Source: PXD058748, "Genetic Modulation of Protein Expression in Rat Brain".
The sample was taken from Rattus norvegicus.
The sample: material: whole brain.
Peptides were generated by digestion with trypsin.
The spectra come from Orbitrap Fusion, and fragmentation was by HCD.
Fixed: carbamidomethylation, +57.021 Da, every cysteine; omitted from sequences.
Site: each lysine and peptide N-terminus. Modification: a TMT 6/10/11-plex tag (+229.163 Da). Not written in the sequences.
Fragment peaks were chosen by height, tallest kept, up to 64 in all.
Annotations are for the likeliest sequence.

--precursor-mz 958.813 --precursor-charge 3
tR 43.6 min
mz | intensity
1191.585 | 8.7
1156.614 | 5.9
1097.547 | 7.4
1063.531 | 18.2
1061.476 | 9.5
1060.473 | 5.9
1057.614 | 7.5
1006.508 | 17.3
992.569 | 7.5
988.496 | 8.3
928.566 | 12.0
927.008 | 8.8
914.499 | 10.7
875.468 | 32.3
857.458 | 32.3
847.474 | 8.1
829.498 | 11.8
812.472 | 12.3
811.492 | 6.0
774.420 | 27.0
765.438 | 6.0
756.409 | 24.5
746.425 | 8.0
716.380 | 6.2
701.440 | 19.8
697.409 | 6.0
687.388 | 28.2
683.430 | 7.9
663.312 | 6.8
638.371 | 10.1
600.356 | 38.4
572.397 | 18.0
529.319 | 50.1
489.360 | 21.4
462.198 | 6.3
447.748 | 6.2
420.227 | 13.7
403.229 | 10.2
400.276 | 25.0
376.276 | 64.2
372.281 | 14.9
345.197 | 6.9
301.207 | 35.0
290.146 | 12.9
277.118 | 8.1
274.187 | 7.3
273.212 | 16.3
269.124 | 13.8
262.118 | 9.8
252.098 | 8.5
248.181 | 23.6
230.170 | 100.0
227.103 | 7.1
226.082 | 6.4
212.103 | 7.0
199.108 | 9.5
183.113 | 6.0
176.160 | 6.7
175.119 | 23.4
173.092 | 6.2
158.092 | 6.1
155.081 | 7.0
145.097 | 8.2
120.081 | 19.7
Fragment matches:
376.28: y1+
489.36: y2+
765.44: y4+
992.57: y6+
301.21: b1+
400.28: b2+
529.32: b3+
600.36: b4+
687.39: b5+
774.42: b6+
875.47: b7+
1006.51: b8+
1063.53: b9+
1191.59: b10+
572.40: y3-CH4SO+
701.44: y4-CH4SO+
829.50: y5-CH4SO+
928.57: y6-CH4SO+
1057.61: y7-CH4SO+
756.41: b6-H2O+
857.46: b7-H2O+
988.50: b8-H2O+
273.21: a1+
372.28: a2+
746.43: a6+
847.47: a7+
145.10: int(TA-CO)
155.08: int(TA-H2O)
173.09: int(TA)
262.12: int(NF)
277.12: int(FE)
462.20: int(AENF)
120.08: immonium F
230.17: intact tag
Candidate sequences:
* AVEASSTMGQTAENFEVQEM(ox)LK 0.99
Calculated mass: 2873.4193 Da; From protein: Sperm antigen with calponin homology and coiled-coil domains 1 (Specc1, A0A0G2K5D7); Residues: 564-585; Organism: Rattus norvegicus; Measured neutral mass: 2873.417 Da; Stretches of unproven order: T11-E16, V17-Q18, E19-M20